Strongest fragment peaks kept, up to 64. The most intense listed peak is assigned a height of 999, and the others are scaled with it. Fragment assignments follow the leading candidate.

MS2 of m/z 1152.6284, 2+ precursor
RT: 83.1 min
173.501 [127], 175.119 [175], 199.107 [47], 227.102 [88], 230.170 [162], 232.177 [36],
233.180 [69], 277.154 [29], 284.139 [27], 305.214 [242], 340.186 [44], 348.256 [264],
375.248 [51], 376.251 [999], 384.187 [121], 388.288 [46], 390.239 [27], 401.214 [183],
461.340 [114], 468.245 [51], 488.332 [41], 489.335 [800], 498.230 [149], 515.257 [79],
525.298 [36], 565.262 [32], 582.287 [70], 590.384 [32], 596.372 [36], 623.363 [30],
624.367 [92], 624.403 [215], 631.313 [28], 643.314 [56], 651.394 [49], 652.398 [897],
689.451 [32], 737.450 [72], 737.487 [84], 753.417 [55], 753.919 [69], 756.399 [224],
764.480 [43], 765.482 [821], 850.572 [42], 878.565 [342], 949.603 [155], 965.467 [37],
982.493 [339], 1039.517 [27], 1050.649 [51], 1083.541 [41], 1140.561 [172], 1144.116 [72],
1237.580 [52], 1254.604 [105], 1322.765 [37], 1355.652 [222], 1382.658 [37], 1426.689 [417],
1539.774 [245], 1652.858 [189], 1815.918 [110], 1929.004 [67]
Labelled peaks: 175.119 y(1)+ +R, 401.214 y(3)+ +PE, 515.257 y(4)+ +N, 643.314 y(5)+ +Q, 756.399 y(6)+ +L, 982.493 y(8)+ +PE, 1083.541 y(9)+ +T, 1140.561 y(10)+ +G, 1254.604 y(11)+ +N, 1355.652 y(12)+ +T, 1426.689 y(13)+ +A, 1539.774 y(14)+ +I, 1652.858 y(15)+ +L, 1815.918 y(16)+ +Y, 1929.004 y(17)+ +L, 376.251 b(1)+ +(tmtpro)-A, 489.335 b(2)+ +L, 652.398 b(3)+ +Y, 765.482 b(4)+ +L, 878.565 b(5)+ +I, 949.603 b(6)+ +A, 1050.649 b(7)+ +T, 1322.765 b(10)+ +NGT, 384.187 y(3)-NH3+, 498.230 y(4)-NH3+, 965.467 y(8)-NH3+, 1237.580 y(11)-NH3+, 348.256 a(1)+, 461.340 a(2)+, 624.403 a(3)+, 737.487 a(4)+, 850.572 a(5)+, 1144.116 parent-NH3++, 199.107 internal-TP, 227.102 internal-PE, 277.154 internal-LY, 340.186 internal-PEL, 390.239 internal-LYL, 468.245 internal-PELQ, 582.287 internal-PELQN, 305.214 cleaved tag
Ranking:
1. (tmtpro)-ALYLIATNGTPELQNPER: very high
Modifications: a TMTpro tag on the N-terminus | Molecular formula: C96[13C]7H167N25[15N]2O32 | Monoisotopic mass: 2303.2446 Da | Bond coverage: 15 of 17 | Taxon: Rattus norvegicus | Precursor neutral mass: 2303.242 Da

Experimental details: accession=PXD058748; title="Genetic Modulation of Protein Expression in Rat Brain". The biological source of the sample is Rattus norvegicus. The sample: material: whole brain. Peptides were produced with trypsin as the protease. For these measurements the instrument was Orbitrap Fusion and fragmentation was done by HCD.